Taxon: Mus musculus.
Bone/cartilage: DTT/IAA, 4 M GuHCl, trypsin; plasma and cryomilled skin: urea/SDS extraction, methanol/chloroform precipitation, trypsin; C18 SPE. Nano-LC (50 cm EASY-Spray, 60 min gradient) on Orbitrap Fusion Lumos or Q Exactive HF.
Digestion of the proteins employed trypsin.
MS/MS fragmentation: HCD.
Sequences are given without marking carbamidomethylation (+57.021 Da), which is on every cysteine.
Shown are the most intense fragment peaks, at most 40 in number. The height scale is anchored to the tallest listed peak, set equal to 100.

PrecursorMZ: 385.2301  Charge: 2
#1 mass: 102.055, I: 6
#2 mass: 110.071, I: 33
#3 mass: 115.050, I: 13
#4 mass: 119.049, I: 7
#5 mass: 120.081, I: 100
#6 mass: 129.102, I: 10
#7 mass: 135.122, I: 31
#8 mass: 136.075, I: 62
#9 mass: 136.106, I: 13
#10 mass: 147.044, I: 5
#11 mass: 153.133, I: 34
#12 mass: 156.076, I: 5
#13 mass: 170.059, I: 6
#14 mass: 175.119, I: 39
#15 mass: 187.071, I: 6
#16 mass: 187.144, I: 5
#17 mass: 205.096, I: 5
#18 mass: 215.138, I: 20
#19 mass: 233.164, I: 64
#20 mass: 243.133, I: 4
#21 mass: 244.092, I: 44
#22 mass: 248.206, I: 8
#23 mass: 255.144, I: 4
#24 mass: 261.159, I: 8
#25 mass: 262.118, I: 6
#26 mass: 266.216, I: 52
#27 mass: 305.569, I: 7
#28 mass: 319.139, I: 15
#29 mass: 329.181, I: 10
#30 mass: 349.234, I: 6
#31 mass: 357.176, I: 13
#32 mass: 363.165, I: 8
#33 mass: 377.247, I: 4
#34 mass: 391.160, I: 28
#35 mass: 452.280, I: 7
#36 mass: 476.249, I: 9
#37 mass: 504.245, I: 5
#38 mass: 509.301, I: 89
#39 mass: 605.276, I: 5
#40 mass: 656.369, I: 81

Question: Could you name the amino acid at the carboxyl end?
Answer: Lysine, symbol K.

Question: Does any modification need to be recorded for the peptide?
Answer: Yes, as follows: a heavy SILAC label on K7.

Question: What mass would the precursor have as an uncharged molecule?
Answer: 768.446 Da; that is (m/z − 1.00728) times 2.

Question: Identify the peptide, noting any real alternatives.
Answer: IFGGEIK(+6) [very high, 99%]

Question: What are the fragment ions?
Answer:
ion	m/z
imm(E)	102.06
internal GG	115.05
imm(F)	120.08
y1-H2O+	135.12
y1-NH3+	136.11
y1+	153.13
internal GE	187.07
internal FG	205.10
internal EI-CO	215.14
a2+	233.16
internal EI	243.13
internal GGE	244.09
y2-H2O+	248.21
b2+	261.16
internal FGG	262.12
y2+	266.22
internal GGEI	357.18
y3-H2O+	377.25
internal FGGE	391.16
y4+	452.28
a5+	476.25
b5+	504.25
y5+	509.30
y6+	656.37

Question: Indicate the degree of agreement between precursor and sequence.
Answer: Against the calculated m/z of 385.2311, the error is -2.7 ppm.

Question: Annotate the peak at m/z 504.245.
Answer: The m/z 504.245 peak is b5+, meaning the first 5 residues (IFGGE), charge 1+.

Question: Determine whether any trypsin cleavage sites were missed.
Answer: Missed sites: 0.

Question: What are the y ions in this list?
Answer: y1, y2, y4, y5 and y6.